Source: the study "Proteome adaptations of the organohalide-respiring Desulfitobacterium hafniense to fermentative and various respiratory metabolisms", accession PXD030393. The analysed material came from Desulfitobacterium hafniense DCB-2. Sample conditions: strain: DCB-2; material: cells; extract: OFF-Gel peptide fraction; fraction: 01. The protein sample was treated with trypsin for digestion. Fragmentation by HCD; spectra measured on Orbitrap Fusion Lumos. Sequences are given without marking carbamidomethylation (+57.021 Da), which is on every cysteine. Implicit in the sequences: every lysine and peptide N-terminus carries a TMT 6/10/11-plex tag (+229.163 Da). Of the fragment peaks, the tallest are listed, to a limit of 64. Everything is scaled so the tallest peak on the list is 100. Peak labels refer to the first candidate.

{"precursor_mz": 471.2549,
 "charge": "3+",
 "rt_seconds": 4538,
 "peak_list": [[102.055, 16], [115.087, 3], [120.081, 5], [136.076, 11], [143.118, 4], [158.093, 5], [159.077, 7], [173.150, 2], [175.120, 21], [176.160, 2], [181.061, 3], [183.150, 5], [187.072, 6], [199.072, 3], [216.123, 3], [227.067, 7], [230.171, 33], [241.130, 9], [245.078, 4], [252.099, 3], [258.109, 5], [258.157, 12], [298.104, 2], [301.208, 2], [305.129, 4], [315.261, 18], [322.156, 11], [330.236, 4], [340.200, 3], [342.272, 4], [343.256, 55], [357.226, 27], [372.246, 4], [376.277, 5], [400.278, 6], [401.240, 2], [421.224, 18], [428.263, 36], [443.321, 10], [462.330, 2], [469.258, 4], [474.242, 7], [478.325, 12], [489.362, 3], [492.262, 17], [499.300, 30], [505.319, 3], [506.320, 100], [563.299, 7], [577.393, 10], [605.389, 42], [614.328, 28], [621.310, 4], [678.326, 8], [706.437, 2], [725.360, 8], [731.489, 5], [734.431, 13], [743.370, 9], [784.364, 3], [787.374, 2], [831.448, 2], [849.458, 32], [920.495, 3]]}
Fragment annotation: 175.12 = y1 +R; 322.16 = y2 +M(ox); 421.22 = y3 +V; 492.26 = y4 +A; 563.30 = y5 +A; 678.33 = y6 +D; 343.26 = b1 +I; 506.32 = b2 +Y; 605.39 = b3 +V; 734.43 = b4 +E; 849.46 = b5 +D; 920.50 = b6 +A; 158.09 = y1-NH3; 258.16 = y2-CH4SO; 305.13 = y2-NH3; 357.23 = y3-CH4SO; 428.26 = y4-CH4SO; 499.30 = y5-CH4SO; 614.33 = y6-CH4SO; 743.37 = y7-CH4SO; 831.45 = b5-H2O; 315.26 = a1; 478.33 = a2; 577.39 = a3; 706.44 = a4; 159.08 = internal-DA-CO; 187.07 = internal-DA; 227.07 = internal-ED-H2O; 245.08 = internal-ED; 258.11 = internal-DAA; 102.06 = Imm-E; 136.08 = Imm-Y; 230.17 = tag ion
Leading candidate: IYVEDAAVM(ox)R
Match confidence: very strong
Runners-up: none
Modified residues: oxidation on M9
Chemical formula: C59[13C]4H103N14[15N]O19S
Precursor mass error: +3.5 ppm
Matched intensity: 83%
Bond coverage: 9 of 9
Species: Desulfitobacterium hafniense
Measured neutral mass: 1410.743 Da
Residues whose order the peaks leave open: none